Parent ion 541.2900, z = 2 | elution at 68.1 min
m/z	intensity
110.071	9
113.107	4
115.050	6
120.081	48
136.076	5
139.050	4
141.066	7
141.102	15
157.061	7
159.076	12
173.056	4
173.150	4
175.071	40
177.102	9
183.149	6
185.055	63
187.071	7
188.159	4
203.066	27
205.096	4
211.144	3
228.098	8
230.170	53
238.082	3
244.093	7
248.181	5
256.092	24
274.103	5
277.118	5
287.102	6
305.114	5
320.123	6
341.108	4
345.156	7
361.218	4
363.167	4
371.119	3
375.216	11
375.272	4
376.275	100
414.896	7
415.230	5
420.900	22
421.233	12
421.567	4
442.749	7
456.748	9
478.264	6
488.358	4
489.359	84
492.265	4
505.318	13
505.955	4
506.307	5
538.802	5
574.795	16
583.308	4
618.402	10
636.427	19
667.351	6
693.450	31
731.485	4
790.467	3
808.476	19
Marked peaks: 376.275 -> y1 +K(tmt); 489.359 -> y2 +L; 636.427 -> y3 +F; 693.450 -> y4 +G; 808.476 -> y5 +D; 203.066 -> b2 +DS; 274.103 -> b3 +A; 790.467 -> y5-H2O; 185.055 -> b2-H2O; 256.092 -> b3-H2O; 371.119 -> b4-H2O; 175.071 -> a2; 141.066 -> internal SA-H2O; 159.076 -> internal SA; 173.056 -> internal DG; 177.102 -> internal GF-CO; 187.071 -> internal AD; 205.096 -> internal GF; 244.093 -> internal ADG; 320.123 -> internal DGF; 120.081 -> imm(F); 230.170 -> intact tag
Shortlist:
  DSADGFLK(tmt) 99%
Modified residues: a TMT 6/10/11-plex tag on K8
Bonds covered: 6 of 7
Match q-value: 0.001
Source protein: Serotransferrin (TF, Q29443)
Measured neutral mass: 1080.565 Da
Stretches of unproven order: D1-S2

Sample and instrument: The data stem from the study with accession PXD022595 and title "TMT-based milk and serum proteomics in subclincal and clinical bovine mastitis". Sampled organism(s): Bos taurus. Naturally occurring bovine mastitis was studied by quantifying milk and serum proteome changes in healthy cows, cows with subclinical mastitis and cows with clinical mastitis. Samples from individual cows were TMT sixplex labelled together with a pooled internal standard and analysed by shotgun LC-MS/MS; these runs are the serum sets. Sample details: material: serum. Proteins were digested with trypsin. Instrument used: Q Exactive.